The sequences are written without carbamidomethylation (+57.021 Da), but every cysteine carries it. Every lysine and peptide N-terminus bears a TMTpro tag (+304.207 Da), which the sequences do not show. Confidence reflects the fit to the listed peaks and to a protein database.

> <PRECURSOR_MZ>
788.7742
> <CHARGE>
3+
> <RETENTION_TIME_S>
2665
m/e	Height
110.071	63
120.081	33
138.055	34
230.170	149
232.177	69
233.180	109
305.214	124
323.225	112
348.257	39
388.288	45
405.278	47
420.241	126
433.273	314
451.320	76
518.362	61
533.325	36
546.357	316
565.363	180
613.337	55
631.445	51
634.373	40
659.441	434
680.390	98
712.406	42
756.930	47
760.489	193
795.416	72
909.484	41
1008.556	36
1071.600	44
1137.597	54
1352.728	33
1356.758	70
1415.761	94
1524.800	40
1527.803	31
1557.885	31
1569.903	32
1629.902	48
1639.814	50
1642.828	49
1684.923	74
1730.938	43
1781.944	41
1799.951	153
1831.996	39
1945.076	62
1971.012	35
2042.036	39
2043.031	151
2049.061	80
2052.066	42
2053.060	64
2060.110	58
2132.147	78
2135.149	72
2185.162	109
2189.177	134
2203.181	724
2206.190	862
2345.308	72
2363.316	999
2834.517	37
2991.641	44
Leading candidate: DLTTSSVEKDN(deam)GGK 0.99
Elemental formula: C82[13C]21H173N19[15N]6O36
Monoisotopic mass: 2363.3002 Da
Mass error: +0.3 ppm
Explained intensity: 19%
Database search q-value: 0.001
Order taken from the database: none
Fragment assignments: whole tag at 305.214, b1 at 420.241, y1 at 451.320, b2 at 533.325, y3 at 565.363, b3 at 634.373, y4 at 680.390, y5 at 795.416, b6 at 909.484, b7 at 1008.556, b8 at 1137.597, y7 at 1356.758, b9 at 1569.903, y10 at 1629.902, b10 at 1684.923, y11 at 1730.938, b11-H2O at 1781.944, b11 at 1799.951, y12 at 1831.996, y13 at 1945.076

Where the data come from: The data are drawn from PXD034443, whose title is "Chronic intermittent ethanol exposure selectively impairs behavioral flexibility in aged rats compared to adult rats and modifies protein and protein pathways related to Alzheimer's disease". Sample origin: Rattus norvegicus. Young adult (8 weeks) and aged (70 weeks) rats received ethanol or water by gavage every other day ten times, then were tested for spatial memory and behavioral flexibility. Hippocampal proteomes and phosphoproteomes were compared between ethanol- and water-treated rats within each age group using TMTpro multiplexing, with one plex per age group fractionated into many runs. Sample conditions: material: hippocampus; time: aged (70 weeks old at start); tmt mix: ethanol gavage and water gavage rats; fraction: 23. The peptides come from proteins digested with trypsin. Tandem mass spectra were obtained on Q Exactive HF.